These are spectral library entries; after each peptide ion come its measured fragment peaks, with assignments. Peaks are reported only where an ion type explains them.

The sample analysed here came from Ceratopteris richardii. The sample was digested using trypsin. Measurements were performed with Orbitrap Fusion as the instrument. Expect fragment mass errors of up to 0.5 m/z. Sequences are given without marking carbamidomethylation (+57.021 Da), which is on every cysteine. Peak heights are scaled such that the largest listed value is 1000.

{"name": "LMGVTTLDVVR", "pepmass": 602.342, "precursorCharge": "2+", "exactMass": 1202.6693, "ions": {"217.0": [91, "a_2"], "245.1": [153, "b_2"], "302.1": [120, "b_3"], "373.2": [374, "y_3"], "374.2": [65, "y_3 iso1"], "401.1": [224, "b_4"], "484.2": [90, "b_5-H2O"], "488.2": [125, "y_4"], "545.8": [142, "y_10++"], "593.2": [738, "p-H2O++"], "702.3": [251, "y_6"], "703.4": [148, "y_6 iso1"], "803.2": [1000, "y_7"], "804.3": [336, "y_7 iso1"], "959.3": [822, "y_9"], "960.2": [438, "y_9 iso1"]}}
Confidence in the match: high, 99%

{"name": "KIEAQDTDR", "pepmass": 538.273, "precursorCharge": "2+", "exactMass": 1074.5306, "ions": {"175.2": [156, "y_1"], "371.2": [219, "b_3"], "391.1": [752, "y_3"], "442.3": [124, "b_4"], "616.2": [131, "y_5-H2O"], "617.3": [202, "y_5-NH3"], "668.4": [175, "b_6-NH3"], "685.4": [686, "b_6"], "816.4": [122, "y_7-H2O"], "834.4": [858, "y_7"], "835.2": [243, "y_7 iso1"], "901.4": [421, "b_8"], "947.5": [1000, "y_8"]}}
Confidence in the match: high, 99%